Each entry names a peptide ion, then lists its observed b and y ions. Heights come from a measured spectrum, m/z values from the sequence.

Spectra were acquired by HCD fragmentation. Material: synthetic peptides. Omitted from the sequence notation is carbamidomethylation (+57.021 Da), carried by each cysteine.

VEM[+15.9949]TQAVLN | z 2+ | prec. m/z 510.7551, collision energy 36
133.0608	100	y1
229.1183	24	b2
246.1448	34	y2
376.1537	10	b3
605.2599	9	b5
676.2971	16	b6
775.3655	6	b7

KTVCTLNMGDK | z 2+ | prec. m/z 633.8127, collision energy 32
147.1128	25	y1
230.1499	19	b2
262.1397	16	y2
319.1612	26	y3
329.2183	8	b3
450.2017	31	y4
469.7072	5	y8²⁺
519.2413	2	y9²⁺
564.2446	33	y5
590.2966	4	b5
677.3287	24	y6
703.3807	8	b6
778.3763	43	y7
817.4236	10	b7
938.4070	93	y8
948.4641	5	b8
1005.4856	2	b9
1037.4755	100	y9
1120.5126	32	b10
1138.5231	99	y10

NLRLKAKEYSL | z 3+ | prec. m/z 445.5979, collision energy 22
132.1019	29	y1
219.1339	10	y2
313.2108	4	b5²⁺
348.7294	4	b6²⁺
355.6896	3	y6²⁺
412.7769	4	b7²⁺
477.2982	3	b8²⁺
497.3195	3	b4
554.3297	12	y9²⁺
558.8298	25	b9²⁺
602.3458	100	b10²⁺
610.8717	9	y10²⁺
625.4144	3	b5
639.3348	2	y5
710.3719	11	y6

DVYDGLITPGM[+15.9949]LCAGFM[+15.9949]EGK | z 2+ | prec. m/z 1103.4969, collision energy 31
147.1128	3	y1
204.1343	11	y2
215.1026	23	b2
333.1768	4	y3
378.1660	18	b3
480.2122	16	y4
493.1929	11	b4
550.2144	57	b5
627.2807	11	y5
663.2985	70	b6
665.2855	32	y12²⁺
684.3021	31	y6
715.8093	6	y13²⁺
755.3392	23	y7
776.3825	14	b7
877.4302	12	b8
915.3699	23	y8
1028.4540	14	y9
1175.4894	5	y10
1232.5109	6	y11
1329.5636	100	y12
1430.6113	52	y13
1543.6953	14	y14

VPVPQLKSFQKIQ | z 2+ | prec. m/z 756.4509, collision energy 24
147.0764	23	y1
197.1284	23	b2
260.1605	13	y2
296.1969	22	b3
388.2554	7	y3
516.3140	2	y4
521.3082	2	b5
562.8268	1	b10²⁺
608.8561	83	y10²⁺
626.8743	29	b11²⁺
634.3923	5	b6
658.3903	10	y11²⁺
663.3824	1	y5
683.4163	100	b12²⁺
706.9166	20	y12²⁺
750.4145	6	y6
762.4872	4	b7
878.5094	6	y7
991.5935	3	y8
996.5877	1	b9
1124.6462	6	b10
1216.7048	27	y10
1315.7732	4	y11